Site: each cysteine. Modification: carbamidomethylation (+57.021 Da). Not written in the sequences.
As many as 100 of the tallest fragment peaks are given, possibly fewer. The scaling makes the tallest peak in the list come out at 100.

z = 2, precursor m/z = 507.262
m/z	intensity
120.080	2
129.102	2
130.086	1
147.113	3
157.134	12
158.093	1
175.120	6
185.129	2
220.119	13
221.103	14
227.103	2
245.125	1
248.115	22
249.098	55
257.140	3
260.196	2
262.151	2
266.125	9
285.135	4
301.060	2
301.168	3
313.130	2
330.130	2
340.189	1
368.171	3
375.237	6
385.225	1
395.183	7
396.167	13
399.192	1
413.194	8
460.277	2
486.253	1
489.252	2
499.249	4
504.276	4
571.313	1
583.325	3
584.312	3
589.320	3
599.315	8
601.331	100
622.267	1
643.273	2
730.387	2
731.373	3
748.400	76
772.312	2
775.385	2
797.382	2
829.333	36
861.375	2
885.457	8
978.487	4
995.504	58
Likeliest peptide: QHFPELSR [confident, 99%]
Molecular formula: C45H68N14O13 | Intensity explained: 65% | Cleavages seen: 7 of 7 | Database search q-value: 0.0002 | Taxon: Trichoplusia ni | Precursor neutral mass: 1012.509 Da
Peaks accounted for: 120.08 [Imm-F], 158.09 [y1-NH3], 175.12 [y1], 227.10 [internal PE], 245.13 [y2-NH3], 248.12 [b2-H2O], 249.10 [b2-NH3], 257.14 [internal HF-CO], 262.15 [y2], 266.13 [b2], 285.14 [internal HF], 301.17 [y5++], 340.19 [internal PEL], 375.24 [y3], 395.18 [b3-H2O], 396.17 [b3-NH3], 413.19 [b3], 504.28 [y4], 583.33 [y5-H2O], 584.31 [y5-NH3], 601.33 [y5], 622.27 [b5-NH3], 730.39 [y6-H2O], 731.37 [y6-NH3], 748.40 [y6], 885.46 [y7]

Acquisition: The study's record names Spodoptera frugiperda and Trichoplusia ni. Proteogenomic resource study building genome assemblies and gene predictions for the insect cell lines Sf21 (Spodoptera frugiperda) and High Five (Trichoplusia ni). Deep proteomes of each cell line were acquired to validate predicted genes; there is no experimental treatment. Cleaved with trypsin. Fragment peaks have been charge-reduced to 1+ wherever their charge could be determined.